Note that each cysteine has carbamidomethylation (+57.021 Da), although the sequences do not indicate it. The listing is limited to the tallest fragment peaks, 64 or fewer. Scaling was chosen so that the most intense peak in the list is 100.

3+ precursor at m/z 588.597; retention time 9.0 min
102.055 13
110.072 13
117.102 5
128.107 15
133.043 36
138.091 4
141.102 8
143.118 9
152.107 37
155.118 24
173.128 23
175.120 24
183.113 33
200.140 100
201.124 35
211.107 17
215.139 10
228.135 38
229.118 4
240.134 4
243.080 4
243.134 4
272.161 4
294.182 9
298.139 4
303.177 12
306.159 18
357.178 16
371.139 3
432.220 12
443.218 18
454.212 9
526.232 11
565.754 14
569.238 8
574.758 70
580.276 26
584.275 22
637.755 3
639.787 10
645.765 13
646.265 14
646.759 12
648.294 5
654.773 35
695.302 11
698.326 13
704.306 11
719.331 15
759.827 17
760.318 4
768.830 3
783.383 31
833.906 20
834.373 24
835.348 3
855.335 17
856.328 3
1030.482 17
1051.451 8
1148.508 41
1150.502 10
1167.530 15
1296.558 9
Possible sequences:
* NLEVCPK(+68.03)CDHHMR (very high, 99%)
Modifications: crotonylation on K7; Formula: C72H114N24O22S3; Matched intensity: 62%; Species: Escherichia coli
Assigned peaks: 175.120 is y1; 306.159 is y2; 443.218 is y3; 580.276 is y4; 695.302 is y5; 855.335 is y6; 1051.451 is y7; 526.232 is y7^2+; 1148.508 is y8; 574.758 is y8^2+; 654.773 is y9^2+; 704.306 is y10^2+; 768.830 is y11^2+; 228.135 is b2; 357.178 is b3; 565.754 is y8-H2O^2+; 645.765 is y9-H2O^2+; 646.265 is y9-NH3^2+; 759.827 is y11-H2O^2+; 760.318 is y11-NH3^2+; 211.107 is b2-NH3; 200.140 is a2; 201.124 is int(EV-CO); 215.139 is int(LE-CO); 229.118 is int(EV); 243.134 is int(LE); 294.182 is int(PK(+68.03)); 454.212 is int(CPK(+68.03)); 569.238 is int(PK(+68.03)CD); 102.055 is imm E; 110.072 is imm H; 133.043 is imm C(cam)

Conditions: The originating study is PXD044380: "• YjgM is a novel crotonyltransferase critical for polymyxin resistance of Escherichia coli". The sample originates from Escherichia coli. Experimental condition: material: whole-cell protein; genotype: wild type; extract: crotonyl-lysine peptide enrichment. The peptides come from proteins digested with trypsin. Setup: Q Exactive, HCD.